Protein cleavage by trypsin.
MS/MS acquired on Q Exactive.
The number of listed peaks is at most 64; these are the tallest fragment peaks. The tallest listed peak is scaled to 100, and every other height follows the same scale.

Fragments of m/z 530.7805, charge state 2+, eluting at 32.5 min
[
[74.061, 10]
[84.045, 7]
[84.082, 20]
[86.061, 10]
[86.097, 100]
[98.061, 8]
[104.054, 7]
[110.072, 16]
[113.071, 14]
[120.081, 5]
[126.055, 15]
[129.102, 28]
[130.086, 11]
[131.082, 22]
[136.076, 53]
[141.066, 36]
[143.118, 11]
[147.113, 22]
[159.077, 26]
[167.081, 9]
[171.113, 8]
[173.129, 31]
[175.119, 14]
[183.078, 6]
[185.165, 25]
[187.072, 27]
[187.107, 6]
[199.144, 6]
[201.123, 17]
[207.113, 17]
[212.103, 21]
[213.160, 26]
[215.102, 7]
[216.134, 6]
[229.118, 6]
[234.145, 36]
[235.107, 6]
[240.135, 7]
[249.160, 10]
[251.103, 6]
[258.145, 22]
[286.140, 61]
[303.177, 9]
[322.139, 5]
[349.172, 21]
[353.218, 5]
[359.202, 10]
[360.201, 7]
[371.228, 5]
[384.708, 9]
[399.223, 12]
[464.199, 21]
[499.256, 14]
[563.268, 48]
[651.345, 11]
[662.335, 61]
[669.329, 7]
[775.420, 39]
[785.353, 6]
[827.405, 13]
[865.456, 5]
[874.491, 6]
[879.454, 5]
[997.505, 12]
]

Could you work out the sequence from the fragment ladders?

Precursor m/z 530.7805, charge 2+, neutral mass 1059.546 Da.

y ions read from the C-terminal end; the starting point is water plus a proton (19.018):
y1 147.113: +128.095 = K
y2 234.145: +87.032 = S
y3 349.172: +115.027 = D
y4 464.199: +115.027 = D
y5 563.268: +99.069 = V
y6 662.335: +99.067 = V
y7 775.420: +113.085 = L/I
y8 874.491: +99.071 = V
The gap from the last y ion to the whole peptide (MH+) is 186.06, which corresponds to a gap that may be W, or A + D, or E + G (this step gives no order)

b ions: N-terminus first, starting mass one proton (1.007):
b ion 187.072: +186.065 = a gap that may be W, or A + D, or E + G (this step gives no order)
b ion 286.140: +99.068 = V
b ion 399.223: +113.083 = L/I

What the steps support is <186.065>VLVVDDSK; they leave the rest open. Any L could be I.

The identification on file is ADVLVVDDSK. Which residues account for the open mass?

The gap of 186.065 is AD, calculated 186.064.
Peptide mass: 1059.545 Da (calculated).

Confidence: very strong, 99%
Peak assignments: 147.113 is y1 | 234.145 is y2 | 349.172 is y3 | 464.199 is y4 | 563.268 is y5 | 662.335 is y6 | 775.420 is y7 | 874.491 is y8 | 187.072 is b2 | 286.140 is b3 | 399.223 is b4 | 129.102 is y1-H2O | 130.086 is y1-NH3 | 216.134 is y2-H2O | 159.077 is a2 | 258.145 is a3 | 371.228 is a4 | 185.165 is int VL-CO | 187.107 is int DV-CO | 199.144 is int VV | 213.160 is int VL | 215.102 is int DV | 84.082 is Imm-K-NH3 | 86.097 is Imm-L/I